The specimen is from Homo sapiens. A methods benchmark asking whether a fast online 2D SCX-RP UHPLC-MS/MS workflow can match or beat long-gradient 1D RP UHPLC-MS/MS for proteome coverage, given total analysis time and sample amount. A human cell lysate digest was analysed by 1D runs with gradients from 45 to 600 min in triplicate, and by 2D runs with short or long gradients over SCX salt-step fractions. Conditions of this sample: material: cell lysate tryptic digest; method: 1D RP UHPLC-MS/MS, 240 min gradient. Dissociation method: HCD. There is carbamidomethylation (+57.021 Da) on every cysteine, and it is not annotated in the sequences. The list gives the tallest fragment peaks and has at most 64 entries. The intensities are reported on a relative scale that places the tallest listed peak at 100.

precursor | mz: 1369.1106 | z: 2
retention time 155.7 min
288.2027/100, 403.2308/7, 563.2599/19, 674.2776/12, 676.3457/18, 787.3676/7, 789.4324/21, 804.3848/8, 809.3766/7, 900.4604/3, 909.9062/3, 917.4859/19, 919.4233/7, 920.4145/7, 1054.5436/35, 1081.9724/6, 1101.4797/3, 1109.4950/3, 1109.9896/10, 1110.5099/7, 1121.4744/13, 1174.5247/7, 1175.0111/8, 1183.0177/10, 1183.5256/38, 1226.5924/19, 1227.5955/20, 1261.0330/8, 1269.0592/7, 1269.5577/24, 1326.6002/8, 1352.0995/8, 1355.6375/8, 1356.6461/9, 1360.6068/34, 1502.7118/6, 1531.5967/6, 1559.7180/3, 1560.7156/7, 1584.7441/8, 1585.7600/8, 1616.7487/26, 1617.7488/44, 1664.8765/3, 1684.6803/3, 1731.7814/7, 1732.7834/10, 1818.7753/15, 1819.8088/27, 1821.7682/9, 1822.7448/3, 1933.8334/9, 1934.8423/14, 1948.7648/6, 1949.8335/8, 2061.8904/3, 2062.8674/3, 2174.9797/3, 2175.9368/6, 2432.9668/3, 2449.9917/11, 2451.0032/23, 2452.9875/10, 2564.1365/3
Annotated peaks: y2 at 288.20; y3 at 403.23; y4 at 563.26; y5 at 676.35; y6 at 789.43; y7 at 917.49; y8 at 1054.54; y10 at 1226.59; y11 at 1355.64; y12 at 1502.71; y13 at 1559.72; y14 at 1616.75; y15 at 1731.78; y16 at 1818.78; y16^2 at 909.91; y17 at 1933.83; y20^2 at 1109.50; y21^2 at 1183.02; y23^2 at 1269.06; b8 at 804.38; b9 at 919.42; b11 at 1121.47; b19 at 1948.76; b20 at 2061.89; b21 at 2174.98; b23 at 2449.99; y7-NH3 at 900.46; y21-NH3^2 at 1174.52; b7-NH3 at 674.28; b8-NH3 at 787.37; b23-NH3 at 2432.97; p-NH3^2 at 1360.61; y10 isotope at 1227.60; y11 isotope at 1356.65; y14 isotope at 1617.75; y15 isotope at 1732.78; y17 isotope at 1934.84; b23 isotope at 2451.00
Top hit: SIGDFGNLDSDGGFEGDHQLLCDIR (99%)
Elemental formula: C115H173N33O43S
Matched intensity: 71%
From protein: Nucleoporin Nup43 (NUP43, Q8NFH3)
Organism: Homo sapiens
Observed mass: 2736.207 Da
Residues the ladder does not order: S1-I2, G3-D4, G6-L8, G16-D17, I24-R25